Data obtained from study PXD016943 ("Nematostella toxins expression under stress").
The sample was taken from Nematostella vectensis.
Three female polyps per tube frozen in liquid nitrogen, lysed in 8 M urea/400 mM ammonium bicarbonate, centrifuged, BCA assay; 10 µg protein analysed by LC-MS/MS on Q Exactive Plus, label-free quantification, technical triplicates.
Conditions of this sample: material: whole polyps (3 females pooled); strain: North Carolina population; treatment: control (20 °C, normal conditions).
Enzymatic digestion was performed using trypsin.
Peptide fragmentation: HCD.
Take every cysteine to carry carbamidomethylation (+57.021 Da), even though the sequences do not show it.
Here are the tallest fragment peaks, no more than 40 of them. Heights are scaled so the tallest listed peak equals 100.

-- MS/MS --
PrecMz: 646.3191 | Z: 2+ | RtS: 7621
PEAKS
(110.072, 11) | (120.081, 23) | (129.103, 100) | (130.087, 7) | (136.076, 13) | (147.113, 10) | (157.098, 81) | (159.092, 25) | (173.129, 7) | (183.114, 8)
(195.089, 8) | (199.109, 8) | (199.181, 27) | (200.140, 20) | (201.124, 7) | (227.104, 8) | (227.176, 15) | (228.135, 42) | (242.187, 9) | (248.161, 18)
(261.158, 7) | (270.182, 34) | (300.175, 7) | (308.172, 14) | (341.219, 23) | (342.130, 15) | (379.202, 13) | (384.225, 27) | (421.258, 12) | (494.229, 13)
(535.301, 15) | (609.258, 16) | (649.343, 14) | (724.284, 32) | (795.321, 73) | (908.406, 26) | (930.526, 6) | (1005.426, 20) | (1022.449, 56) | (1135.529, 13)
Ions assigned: 147.11 y1, 248.16 y2, 379.20 y3, 494.23 y4, 609.26 y5, 724.28 y6, 795.32 y7, 908.41 y8, 1022.45 y9, 1135.53 y10, 157.10 b1, 270.18 b2, 384.23 b3, 130.09 y1-NH3, 1005.43 y9-NH3, 129.10 a1, 242.19 a2, 200.14 int(IN-CO), 228.14 int(IN), 341.22 int(INL)
Plausible peptides:
1) (+43.01)-LINLADDDMTK	85%
2) something else	15%
Elemental formula: C53H90N14O21S; Calculated monoisotopic mass: 1290.6126 Da; Precursor error: +8.6 ppm; Explained intensity: 72%; Protein match: Protein disulfide-isomerase (NEMVEDRAFT_v1g118540, A7SHH5); Location: 313-323; Protein's organism: Nematostella vectensis